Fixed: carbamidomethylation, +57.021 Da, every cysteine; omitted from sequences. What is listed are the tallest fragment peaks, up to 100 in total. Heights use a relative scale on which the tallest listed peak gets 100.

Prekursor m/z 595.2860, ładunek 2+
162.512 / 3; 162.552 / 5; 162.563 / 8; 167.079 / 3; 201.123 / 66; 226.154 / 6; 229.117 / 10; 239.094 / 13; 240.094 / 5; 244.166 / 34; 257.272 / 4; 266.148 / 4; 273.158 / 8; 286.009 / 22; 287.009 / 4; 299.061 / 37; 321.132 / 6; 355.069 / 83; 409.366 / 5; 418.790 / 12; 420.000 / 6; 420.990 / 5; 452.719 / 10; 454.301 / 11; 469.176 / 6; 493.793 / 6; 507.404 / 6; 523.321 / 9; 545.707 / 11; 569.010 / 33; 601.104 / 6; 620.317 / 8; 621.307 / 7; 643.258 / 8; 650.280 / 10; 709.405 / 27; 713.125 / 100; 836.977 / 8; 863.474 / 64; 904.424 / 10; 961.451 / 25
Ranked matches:
1. DLGPWS[Phospho]PLPK - confident
Mods: phosphorylation on S6 | Theoretical neutral mass: 1188.5580 Da | Matched intensity: 39% | Bond coverage: 5 of 9
Fragment matches: a2 = 201.123, y2-18 = 226.154, b2 = 229.117, y2 = 244.166, y7(2+) = 452.719, y4 = 454.301, y5-98 = 523.321, y5 = 621.307, y6-98 = 709.405, y8-98 = 863.474, y7 = 904.424, y8 = 961.451

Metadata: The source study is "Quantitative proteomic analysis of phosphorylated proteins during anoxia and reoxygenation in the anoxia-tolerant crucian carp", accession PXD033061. Sample species: Carassius carassius. The sample: material: brain; extract: phosphopeptides (TiO2 enrichment). Proteolysis: trypsin. Measured on Q Exactive.